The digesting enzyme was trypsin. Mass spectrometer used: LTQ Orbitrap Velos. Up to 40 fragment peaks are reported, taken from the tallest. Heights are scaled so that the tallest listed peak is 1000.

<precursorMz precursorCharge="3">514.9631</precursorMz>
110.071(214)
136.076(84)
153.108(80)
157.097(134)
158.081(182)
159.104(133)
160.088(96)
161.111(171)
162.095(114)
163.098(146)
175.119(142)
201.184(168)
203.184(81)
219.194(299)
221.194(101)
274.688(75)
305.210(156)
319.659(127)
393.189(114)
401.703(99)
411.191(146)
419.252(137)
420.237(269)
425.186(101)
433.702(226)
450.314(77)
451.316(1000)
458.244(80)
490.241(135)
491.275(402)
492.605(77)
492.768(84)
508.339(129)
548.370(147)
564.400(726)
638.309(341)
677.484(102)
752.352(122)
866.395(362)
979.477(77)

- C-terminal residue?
  Lysine [K].

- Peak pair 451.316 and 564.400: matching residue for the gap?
  A difference of 113.084 is observed; it matches leucine or isoleucine (L/I), residue mass 113.084.

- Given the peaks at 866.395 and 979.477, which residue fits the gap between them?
  The step is 113.082; leucine or isoleucine (L/I) has residue mass 113.084 and matches it.

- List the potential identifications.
  (+304.21)-DAM(+15.99)NNLLK(+304.21)
Assignment confidence: confident, 99%
Also possible: none in contention

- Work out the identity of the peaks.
  y1 451.316 | y2 564.400 | b2 491.275 | b5 866.395 | b3 638.309 | b1 420.237 | cleaved tag 305.210 | b4 752.352 | y3 677.484 | b6 979.477

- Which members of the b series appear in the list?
  b1, b2, b3, b4, b5 and b6.

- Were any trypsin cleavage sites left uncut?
  It has none.

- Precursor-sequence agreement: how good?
  The theoretical m/z is 514.9638, which gives an error of -1.4 ppm.

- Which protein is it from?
  Uncharacterized protein (PHATRDRAFT_38299, B7G5H8), residues 198 to 205.